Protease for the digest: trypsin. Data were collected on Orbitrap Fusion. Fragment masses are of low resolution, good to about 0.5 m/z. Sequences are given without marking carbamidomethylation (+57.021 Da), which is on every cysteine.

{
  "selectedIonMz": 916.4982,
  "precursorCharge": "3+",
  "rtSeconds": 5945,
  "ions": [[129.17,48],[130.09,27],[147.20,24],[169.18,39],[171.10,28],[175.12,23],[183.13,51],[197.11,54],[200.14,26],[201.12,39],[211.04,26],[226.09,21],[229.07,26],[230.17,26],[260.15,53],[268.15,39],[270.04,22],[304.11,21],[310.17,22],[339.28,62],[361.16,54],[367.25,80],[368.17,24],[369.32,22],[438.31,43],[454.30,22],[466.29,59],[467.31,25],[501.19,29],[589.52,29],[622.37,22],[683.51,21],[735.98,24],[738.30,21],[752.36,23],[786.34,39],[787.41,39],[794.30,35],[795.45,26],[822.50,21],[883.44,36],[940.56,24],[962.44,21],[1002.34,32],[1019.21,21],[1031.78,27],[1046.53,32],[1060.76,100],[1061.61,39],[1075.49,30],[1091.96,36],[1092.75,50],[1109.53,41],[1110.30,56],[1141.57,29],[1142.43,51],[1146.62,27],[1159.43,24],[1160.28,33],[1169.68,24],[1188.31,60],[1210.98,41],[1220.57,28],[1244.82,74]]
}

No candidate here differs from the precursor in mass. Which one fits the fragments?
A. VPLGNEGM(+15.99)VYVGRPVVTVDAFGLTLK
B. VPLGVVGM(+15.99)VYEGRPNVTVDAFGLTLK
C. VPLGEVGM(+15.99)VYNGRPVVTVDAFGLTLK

Answer: B

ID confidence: 0.99
Peak identities: y1 at 147.20 | y2 at 260.15 | y3 at 361.16 | y15^2 at 794.30 | y17^2 at 940.56 | y20^2 at 1091.96 | y21^2 at 1141.57 | y25^3 at 883.44 | b2 at 197.11 | b3 at 310.17 | b4 at 367.25 | b5 at 466.29 | b7 at 622.37 | b14^2 at 735.98 | b21^2 at 1109.53 | b24^2 at 1244.82 | y1-18 at 129.17 | y11-17 at 1146.62 | a2 at 169.18 | b4 M+1 at 368.17 | b5 M+1 at 467.31